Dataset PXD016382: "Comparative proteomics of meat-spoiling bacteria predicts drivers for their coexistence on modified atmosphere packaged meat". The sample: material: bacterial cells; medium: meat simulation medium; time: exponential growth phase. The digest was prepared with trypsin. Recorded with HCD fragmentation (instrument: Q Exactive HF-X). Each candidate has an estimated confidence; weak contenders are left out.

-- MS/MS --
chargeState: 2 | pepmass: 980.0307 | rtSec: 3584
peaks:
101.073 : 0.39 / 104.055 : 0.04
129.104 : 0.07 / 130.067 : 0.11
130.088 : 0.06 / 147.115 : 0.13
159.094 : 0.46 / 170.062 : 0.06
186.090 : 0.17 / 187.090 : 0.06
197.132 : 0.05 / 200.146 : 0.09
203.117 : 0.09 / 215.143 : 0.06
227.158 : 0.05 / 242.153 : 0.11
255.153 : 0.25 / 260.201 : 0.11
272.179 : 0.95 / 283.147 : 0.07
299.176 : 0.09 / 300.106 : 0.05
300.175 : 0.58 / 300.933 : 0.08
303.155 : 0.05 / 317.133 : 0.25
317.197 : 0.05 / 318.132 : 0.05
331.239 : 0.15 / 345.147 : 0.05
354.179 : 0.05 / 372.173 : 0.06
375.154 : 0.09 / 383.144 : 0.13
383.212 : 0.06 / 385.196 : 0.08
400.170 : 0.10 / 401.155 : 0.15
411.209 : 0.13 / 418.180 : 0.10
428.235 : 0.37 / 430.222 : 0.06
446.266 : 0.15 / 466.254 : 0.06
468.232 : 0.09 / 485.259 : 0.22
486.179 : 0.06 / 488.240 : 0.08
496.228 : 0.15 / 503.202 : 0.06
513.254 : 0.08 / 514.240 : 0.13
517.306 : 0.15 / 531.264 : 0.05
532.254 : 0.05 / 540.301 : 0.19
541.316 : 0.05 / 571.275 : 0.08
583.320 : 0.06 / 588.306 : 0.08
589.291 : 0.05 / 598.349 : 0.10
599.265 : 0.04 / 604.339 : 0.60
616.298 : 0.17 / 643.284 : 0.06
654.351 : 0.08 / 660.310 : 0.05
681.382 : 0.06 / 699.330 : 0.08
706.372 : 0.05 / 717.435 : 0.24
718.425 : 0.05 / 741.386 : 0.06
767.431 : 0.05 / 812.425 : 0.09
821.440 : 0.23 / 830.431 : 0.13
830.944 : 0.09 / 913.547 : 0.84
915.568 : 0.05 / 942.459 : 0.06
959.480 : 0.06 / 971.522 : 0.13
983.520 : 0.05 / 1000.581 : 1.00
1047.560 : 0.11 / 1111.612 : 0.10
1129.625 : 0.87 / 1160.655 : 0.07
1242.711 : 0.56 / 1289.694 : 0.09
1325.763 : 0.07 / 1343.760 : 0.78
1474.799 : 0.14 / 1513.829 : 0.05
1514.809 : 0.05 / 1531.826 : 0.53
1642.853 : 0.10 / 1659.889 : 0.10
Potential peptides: {"WLQGMTLESPVISADALK": "very high, 99%"}
Modifications: none
Precursor error: +14.6 ppm
Backbone bonds with an ion: 14 of 17
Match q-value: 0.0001
Species: Carnobacterium divergens
Observed mass: 1958.047 Da
Assigned peaks:
  101.073 imm Q
  104.055 imm M
  129.104 y1-H2O
  130.088 y1-NH3
  147.115 y1
  159.094 imm W
  186.090 int QG
  197.132 int PV
  215.143 int TL
  242.153 int LQ
  260.201 y2
  272.179 a2
  299.176 int LQG
  300.175 b2
  317.133 int QGM
  331.239 y3
  345.147 int SADA
  411.209 b3-NH3
  418.180 int QGMT
  428.235 b3
  446.266 y4
  468.232 b4-NH3
  485.259 b4
  517.306 y5
  583.320 int PVISAD
  588.306 a5
  604.339 y6
  616.298 b5
  812.425 b7-H2O
  821.440 y16-H2O^2
  830.431 b7
  913.547 y9
  942.459 b8-NH3
  959.480 b8
  971.522 precursor-NH3^2
  1000.581 y10
  1111.612 y11-H2O
  1129.625 y11
  1242.711 y12
  1343.760 y13
  1474.799 y14
  1514.809 y15-NH3
  1531.826 y15
  1642.853 y16-NH3
  1659.889 y16